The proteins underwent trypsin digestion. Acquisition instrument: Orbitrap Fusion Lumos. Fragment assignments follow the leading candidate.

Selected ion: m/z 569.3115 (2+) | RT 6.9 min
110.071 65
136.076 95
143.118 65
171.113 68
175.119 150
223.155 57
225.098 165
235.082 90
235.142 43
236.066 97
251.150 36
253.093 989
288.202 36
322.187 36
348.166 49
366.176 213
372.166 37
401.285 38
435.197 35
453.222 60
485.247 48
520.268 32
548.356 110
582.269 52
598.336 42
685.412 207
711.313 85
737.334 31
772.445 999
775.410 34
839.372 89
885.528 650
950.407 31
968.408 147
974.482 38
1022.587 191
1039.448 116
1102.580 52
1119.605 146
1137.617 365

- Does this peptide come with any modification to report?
  No, there is none to report.

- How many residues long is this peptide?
  9 residues in total.

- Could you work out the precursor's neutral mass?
  1136.608 Da, the result of (m/z minus 1.00728) times 2.

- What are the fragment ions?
  - 175.119: y1
- 288.202: y2
- 401.285: y3
- 548.356: y4
- 685.412: y5
- 772.445: y6
- 885.528: y7
- 1022.587: y8
- 253.093: b2
- 366.176: b3
- 737.334: b6
- 235.082: b2-H2O
- 348.166: b3-H2O
- 435.197: b4-H2O
- 225.098: a2
- 1137.617: prec
- 223.155: internal-HI-CO
- 251.150: internal-HI
- 372.166: internal-SHF
- 485.247: internal-ISHF
- 110.071: H immonium

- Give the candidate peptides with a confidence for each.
  DHISHFILR
Assignment confidence: 99%

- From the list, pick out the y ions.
  y1, y2, y3, y4, y5, y6, y7 and y8.

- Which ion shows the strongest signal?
  For m/z 772.445, the assignment is y6: the last 6 residues (SHFILR), charge 1+.

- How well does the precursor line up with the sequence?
  The calculated m/z is 569.3118, so the error is -0.6 ppm.

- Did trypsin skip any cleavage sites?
  It has none.